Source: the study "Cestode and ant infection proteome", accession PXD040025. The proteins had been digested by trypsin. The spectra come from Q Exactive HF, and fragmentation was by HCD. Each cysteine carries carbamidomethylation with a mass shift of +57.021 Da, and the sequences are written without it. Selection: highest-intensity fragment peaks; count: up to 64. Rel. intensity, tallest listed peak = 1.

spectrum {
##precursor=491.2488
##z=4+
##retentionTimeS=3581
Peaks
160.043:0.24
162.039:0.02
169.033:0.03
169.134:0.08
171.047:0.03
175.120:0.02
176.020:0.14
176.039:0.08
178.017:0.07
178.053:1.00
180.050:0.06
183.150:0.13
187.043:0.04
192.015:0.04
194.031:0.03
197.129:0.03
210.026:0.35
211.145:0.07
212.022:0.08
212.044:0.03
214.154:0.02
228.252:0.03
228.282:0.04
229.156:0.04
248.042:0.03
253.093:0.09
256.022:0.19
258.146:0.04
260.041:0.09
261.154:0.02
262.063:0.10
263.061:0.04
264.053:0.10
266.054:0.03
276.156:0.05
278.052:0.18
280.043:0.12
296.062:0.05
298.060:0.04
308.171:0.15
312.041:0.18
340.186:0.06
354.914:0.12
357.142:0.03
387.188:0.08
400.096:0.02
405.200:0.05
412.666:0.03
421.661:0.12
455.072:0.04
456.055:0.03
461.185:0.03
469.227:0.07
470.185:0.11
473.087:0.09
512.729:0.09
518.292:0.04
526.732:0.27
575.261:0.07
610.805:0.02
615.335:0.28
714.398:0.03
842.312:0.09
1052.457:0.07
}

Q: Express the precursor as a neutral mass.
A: Computed: 1960.966 Da. Method: (m/z − 1.00728) × 4.

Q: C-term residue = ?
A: Residue: lysine (K).

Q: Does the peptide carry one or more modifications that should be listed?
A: No modifications to list.

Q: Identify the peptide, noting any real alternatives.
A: DHHEGHEPLPVVPLEEK [99%]

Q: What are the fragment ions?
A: 253.093 b2, 258.146 y2-H2O, 276.156 y2, 308.171 y5^2, 340.186 internal EPL, 357.142 b6^2, 387.188 y3-H2O, 405.200 y3, 421.661 b7^2, 461.185 b8-H2O^2, 469.227 internal PLEE, 470.185 b8^2, 518.292 y4, 526.732 b9^2, 575.261 b10^2, 615.335 y5, 714.398 y6, 842.312 b7, 1052.457 b9